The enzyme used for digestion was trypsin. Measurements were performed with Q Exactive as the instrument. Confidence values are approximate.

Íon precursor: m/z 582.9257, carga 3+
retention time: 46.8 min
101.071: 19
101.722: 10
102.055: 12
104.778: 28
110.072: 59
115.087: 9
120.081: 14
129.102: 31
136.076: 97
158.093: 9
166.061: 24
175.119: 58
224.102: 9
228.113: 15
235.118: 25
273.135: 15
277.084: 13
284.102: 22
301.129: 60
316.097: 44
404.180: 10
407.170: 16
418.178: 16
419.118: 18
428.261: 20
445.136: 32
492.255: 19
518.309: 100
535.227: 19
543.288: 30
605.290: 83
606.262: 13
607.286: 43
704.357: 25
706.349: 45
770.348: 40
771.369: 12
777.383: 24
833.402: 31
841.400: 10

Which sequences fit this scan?
YHPHGDQAAYDAM(ox)VR, 99%

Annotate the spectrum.
immonium Q = 101.071 | immonium H = 110.072 | immonium Y = 136.076 | y1-17 = 158.093 | y1 = 175.119 | a2 = 273.135 | b2 = 301.129 | internal PHGD = 407.170 | b7^2 = 418.178 | y4-64 = 428.261 | y4 = 492.255 | internal PHGDQ = 535.227 | y5-64 = 543.288 | internal PHGDQA = 606.262 | y5 = 607.286 | y6-64 = 706.349 | y6 = 770.348

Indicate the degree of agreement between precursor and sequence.
Referenced to the computed m/z of 582.9266, the error is -1.6 ppm.

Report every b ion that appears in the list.
b2 and b7.